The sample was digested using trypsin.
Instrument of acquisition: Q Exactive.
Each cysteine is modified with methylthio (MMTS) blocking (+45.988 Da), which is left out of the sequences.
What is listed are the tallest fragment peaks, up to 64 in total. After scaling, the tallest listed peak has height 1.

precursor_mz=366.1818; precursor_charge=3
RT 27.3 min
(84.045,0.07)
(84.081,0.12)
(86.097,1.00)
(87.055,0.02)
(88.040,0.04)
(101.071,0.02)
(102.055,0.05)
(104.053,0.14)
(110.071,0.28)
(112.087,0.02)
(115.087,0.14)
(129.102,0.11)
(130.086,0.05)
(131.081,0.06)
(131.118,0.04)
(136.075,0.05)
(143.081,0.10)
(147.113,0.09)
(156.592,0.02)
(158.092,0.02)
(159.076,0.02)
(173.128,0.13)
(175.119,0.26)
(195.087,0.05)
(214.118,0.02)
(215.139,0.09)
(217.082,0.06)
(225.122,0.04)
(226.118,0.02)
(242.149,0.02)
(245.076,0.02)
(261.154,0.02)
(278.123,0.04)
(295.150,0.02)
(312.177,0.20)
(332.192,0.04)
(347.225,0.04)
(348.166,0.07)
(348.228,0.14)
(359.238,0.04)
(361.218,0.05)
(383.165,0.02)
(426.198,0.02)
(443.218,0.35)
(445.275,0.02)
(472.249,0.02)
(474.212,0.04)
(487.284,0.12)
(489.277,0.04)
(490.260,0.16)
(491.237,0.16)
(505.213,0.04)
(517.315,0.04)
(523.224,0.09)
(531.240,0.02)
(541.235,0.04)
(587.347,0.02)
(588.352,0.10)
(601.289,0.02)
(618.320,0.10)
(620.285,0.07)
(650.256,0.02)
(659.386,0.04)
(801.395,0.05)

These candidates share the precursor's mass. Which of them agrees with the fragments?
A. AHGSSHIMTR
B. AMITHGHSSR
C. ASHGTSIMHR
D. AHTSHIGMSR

C, namely ASHGTSIMHR.

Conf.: very high
Peak identities: Imm-L/I 86.10, Imm-M 104.05, Imm-H 110.07, Imm-R-NH3 112.09, a2 131.08, y2++ 156.59, y1-NH3 158.09, b2 159.08, y1 175.12, int(HG) 195.09, b3-H2O 278.12, y2-NH3 295.15, y2 312.18, int(SHGT) 383.17, y3 443.22, b6-H2O 523.22, b6 541.24, y7 801.40